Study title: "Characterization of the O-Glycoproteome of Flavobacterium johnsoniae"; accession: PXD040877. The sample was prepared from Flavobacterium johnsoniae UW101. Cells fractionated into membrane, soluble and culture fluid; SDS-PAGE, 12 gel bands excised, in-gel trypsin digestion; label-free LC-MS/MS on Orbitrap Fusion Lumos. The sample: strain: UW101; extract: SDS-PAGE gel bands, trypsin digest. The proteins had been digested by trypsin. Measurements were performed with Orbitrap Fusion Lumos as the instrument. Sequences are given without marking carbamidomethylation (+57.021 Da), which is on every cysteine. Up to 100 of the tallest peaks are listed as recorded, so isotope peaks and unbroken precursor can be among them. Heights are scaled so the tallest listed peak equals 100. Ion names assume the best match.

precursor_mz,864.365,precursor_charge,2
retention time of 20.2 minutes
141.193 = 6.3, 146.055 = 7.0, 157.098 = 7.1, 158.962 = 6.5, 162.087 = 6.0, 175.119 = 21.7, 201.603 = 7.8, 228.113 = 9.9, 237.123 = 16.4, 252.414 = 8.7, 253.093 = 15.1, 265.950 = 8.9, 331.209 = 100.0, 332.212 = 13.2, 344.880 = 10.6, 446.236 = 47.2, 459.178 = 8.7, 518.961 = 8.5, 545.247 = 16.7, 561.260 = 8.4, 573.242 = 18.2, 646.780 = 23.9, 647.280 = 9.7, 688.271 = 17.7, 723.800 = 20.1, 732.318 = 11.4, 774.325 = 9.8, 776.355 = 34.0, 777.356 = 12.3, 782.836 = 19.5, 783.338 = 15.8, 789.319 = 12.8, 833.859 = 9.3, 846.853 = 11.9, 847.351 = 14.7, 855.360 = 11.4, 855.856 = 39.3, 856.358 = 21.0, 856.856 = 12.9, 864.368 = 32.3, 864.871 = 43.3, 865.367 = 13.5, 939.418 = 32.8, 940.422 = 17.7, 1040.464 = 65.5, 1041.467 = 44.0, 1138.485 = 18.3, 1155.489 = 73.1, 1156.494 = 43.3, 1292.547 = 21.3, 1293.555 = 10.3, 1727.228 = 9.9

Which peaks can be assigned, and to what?
175.119 y1, 331.209 y3, 446.236 y4, 561.260 y5, 776.355 y7, 939.418 y8, 1040.464 y9, 1155.489 y10, 1292.547 y11, 646.780 y11^2, 732.318 y13^2, 782.836 y14^2, 573.242 b5, 688.271 b6, 789.319 b7, 723.800 y13-NH3^2, 774.325 y14-NH3^2, 237.123 a2, 545.247 a5, 855.360 p-H2O^2, 855.856 p-NH3^2, 864.368 p^2, 157.098 internal GV, 253.093 internal HD, 332.212 y3 isotope, 647.280 y11^2 isotope, 777.356 y7 isotope, 783.338 y14^2 isotope, 856.358 p-NH3^2 isotope, 856.856 p-NH3^2 2nd isotope, 864.871 p^2 isotope, 865.367 p^2 2nd isotope, 940.422 y8 isotope, 1041.467 y9 isotope, 1156.494 y10 isotope, 1293.555 y11 isotope

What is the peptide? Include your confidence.
YTGNHDTYTNDDGVR (99%)

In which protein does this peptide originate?
Candidate alpha glycosidase Glycoside hydrolase family 13 (Fjoh_1208, A5FKN4), residues 292 to 306.

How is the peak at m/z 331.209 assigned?
m/z 331.209, ion y3, the last 3 residues (GVR), charge 1+.

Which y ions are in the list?
y1, y3, y4, y5, y7, y8, y9, y10, y11, y13 and y14.